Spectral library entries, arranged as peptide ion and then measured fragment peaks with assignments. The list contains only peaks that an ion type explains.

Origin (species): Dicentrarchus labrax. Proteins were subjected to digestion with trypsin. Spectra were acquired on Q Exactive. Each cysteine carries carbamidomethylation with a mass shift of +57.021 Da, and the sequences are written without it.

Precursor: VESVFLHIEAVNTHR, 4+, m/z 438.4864
175.119 607 y1
201.123 999 a2
229.118 390 b2
312.178 191 y2
398.218 545 internal FLH
413.226 235 y3
510.242 143 y4-17
511.301 137 internal FLHI
527.269 685 y4
538.784 461 y9^2+
626.336 279 y5
668.861 161 y11^2+
697.371 364 y6
826.416 915 y7
939.500 744 y8
1076.560 152 y9
Estimated probability: 99%